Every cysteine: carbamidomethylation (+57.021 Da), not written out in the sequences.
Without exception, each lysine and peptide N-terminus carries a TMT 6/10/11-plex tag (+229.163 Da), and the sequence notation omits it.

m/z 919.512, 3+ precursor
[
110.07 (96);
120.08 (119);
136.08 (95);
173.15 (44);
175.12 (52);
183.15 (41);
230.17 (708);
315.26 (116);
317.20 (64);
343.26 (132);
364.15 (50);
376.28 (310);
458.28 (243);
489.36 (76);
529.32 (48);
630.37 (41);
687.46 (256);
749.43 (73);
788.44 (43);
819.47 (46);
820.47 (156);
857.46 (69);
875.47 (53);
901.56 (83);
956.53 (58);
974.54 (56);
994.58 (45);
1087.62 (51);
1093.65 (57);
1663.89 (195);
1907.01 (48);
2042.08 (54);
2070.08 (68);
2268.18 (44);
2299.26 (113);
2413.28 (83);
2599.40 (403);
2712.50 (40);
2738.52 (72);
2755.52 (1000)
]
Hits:
1. IDATSASVLASRFDVSGYPTIK | 99%
PTMs: only the fixed ones
Molecular formula: C118[13C]8H204N28[15N]2O38
Bonds covered: 14 of 21
Source protein: Protein disulfide-isomerase A4 (PDIA4, P13667)
Position in protein: 120-141
Protein's organism: Homo sapiens
Fragment matches: 230.17 -> cleaved tag | 376.28 -> y1 | 687.46 -> y4 | 458.28 -> b2 | 1663.89 -> b14 | 343.26 -> b1 | 120.08 -> imm F | 315.26 -> a1 | 2299.26 -> y20 | 136.08 -> imm Y | 489.36 -> y2 | 857.46 -> b7-H2O | 2070.08 -> b18 | 956.53 -> b8-H2O | 1093.65 -> y8 | 974.54 -> b8 | 2042.08 -> a18 | 875.47 -> b7 | 1087.62 -> b9 | 529.32 -> b3 | 1907.01 -> b17 | 994.58 -> y7 | 2268.18 -> b20 | 788.44 -> b6 | 630.37 -> b4

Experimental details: Sampled organism(s): Homo sapiens. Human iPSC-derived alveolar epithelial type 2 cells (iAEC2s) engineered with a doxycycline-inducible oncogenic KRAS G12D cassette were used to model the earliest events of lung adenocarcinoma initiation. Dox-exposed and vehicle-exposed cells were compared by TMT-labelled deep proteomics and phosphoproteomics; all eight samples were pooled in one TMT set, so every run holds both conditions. Sample conditions: strain: iPSC line with NKX2-1 GFP and SFTPC tdTomato reporters; material: iPSC-derived alveolar epithelial type 2 cells; genotype: doxycycline-inducible KRAS G12D in AAVS1; extract: whole proteome; tmt mix: doxycycline vs vehicle. Proteins were cut into peptides with trypsin. MS/MS acquired on Q Exactive HF-X. Fragment m/z values are singly charged equivalents where a charge could be assigned, and as recorded otherwise.